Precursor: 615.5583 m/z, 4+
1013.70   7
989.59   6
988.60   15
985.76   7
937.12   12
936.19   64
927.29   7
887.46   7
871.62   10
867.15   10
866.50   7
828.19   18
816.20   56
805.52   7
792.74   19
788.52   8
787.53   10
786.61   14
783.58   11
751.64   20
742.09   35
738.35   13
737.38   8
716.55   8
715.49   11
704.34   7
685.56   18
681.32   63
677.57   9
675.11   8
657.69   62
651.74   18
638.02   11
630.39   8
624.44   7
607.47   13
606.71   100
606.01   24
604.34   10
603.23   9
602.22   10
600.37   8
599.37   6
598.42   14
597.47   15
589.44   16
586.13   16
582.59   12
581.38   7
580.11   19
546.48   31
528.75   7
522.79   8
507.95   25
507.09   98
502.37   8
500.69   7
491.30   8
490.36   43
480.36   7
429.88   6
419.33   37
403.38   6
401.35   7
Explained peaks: {"y4": 419.33, "y5": 490.36, "y6": 589.44, "y7": 704.34, "y8": 805.52, "b5": 604.34, "b12++": 685.56, "b13++": 742.09, "b14++": 792.74, "b15++": 828.19, "b17++": 936.19, "b18++": 985.76, "b18+++": 657.69, "b19+++": 681.32, "b21+++": 738.35, "y4-H2O": 401.35, "b14-H2O++": 783.58, "y5 13C": 491.30}
Proposed peptide: DKQMTEADHTVIITATDVAGNTK, probability 99%
Modifications: none | Molecular formula: C102H171N29O39S | Calculated mass: 2458.2010 Da | Error: +1.3 ppm | Backbone bonds with an ion: 10 of 22 | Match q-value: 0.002 | Residues whose order the peaks leave open: D1-T5, E6-I12, G20-N21, T22-K23

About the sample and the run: The study covers Bathymodiolus thermophilus and Bathymodiolus azoricus. Sample conditions: material: gill tissue. Digest: trypsin. Low-resolution MS/MS; allow 0.5 m/z on fragment masses.